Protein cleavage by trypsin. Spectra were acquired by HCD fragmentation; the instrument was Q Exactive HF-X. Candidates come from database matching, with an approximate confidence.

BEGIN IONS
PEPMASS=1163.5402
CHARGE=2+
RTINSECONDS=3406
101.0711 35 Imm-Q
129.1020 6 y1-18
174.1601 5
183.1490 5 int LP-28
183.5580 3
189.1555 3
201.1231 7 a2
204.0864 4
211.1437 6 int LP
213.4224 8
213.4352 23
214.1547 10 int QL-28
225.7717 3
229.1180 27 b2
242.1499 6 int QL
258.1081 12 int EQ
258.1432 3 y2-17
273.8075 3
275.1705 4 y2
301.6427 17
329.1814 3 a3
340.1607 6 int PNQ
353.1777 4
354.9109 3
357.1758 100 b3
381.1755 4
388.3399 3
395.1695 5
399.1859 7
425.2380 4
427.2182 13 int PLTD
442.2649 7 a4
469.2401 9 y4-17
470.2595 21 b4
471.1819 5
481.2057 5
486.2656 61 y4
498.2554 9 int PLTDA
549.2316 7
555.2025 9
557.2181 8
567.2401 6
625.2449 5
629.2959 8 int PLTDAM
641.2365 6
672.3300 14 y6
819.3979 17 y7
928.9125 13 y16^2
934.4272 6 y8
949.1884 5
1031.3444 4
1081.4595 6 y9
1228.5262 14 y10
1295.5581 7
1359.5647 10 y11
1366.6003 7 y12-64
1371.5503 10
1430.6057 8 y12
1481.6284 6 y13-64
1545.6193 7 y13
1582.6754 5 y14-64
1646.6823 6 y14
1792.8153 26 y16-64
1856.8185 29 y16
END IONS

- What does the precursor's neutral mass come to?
  2325.066 Da, found by subtracting 1.00728 from the m/z and multiplying the difference by 2.

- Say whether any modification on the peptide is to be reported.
  Yes. Reportable: oxidation on M12.

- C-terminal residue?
  Lysine, written K.

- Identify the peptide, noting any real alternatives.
    VEQLPLTDAMFM[Oxidation]DFGEPNQK | confident

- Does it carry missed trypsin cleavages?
  Count: 0.

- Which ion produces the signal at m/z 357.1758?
  m/z 357.1758 = b3; the first 3 residues (VEQ), charge 1+.